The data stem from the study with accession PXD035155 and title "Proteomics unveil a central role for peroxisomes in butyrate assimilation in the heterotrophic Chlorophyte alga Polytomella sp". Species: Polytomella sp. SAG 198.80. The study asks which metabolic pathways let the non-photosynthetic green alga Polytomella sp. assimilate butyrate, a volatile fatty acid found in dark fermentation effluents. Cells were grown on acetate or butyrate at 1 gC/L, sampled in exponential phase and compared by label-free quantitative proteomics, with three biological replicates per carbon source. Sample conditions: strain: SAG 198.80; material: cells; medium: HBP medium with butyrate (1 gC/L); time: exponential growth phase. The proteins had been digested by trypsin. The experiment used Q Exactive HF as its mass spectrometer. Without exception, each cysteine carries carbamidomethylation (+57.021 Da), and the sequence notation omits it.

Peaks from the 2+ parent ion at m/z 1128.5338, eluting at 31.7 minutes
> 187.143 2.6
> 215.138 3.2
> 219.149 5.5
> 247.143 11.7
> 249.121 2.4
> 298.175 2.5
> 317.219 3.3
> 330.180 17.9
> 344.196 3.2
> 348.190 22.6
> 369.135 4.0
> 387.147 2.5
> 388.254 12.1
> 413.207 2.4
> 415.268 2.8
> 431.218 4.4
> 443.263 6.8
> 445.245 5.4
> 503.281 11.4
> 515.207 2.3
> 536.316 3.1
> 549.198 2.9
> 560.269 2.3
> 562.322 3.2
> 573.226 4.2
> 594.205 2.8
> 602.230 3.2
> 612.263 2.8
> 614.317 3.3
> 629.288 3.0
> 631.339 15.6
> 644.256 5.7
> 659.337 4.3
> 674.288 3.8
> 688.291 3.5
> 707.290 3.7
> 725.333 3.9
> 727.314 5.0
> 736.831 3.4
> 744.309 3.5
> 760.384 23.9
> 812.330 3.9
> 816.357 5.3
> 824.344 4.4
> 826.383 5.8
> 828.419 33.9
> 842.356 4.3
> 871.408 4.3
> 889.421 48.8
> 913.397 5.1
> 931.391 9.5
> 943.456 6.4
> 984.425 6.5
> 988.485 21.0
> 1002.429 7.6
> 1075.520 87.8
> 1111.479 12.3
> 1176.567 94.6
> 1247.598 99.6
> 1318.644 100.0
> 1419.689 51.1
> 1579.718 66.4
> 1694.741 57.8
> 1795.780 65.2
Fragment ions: internal-TL-CO 187.14 | internal-TL 215.14 | a(2) 219.15 | b(2) 247.14 | internal-FT 249.12 | y(3) 317.22 | b(3)-H2O 330.18 | b(3) 348.19 | internal-EEQ 387.15 | y(4) 388.25 | b(4)-H2O 443.26 | y(5) 503.28 | b(5) 562.32 | y(6)-NH3 614.32 | y(6) 631.34 | b(6)-H2O 659.34 | y(7) 760.38 | y(8)-H2O 871.41 | y(8) 889.42 | y(9) 988.49 | y(10) 1075.52 | y(11) 1176.57 | y(12) 1247.60 | y(13) 1318.64 | y(14) 1419.69 | y(15) 1579.72 | y(16) 1694.74 | y(17) 1795.78
Rank 1: VFTLTDCTAATSVEEQDAAVK (confidence 99%)
PTMs: only the fixed ones; Monoisotopic mass: 2255.0627 Da; Error: -4.3 ppm; Bond coverage: 17 of 20; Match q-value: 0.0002; Order taken from the database: V1-F2, A19-K21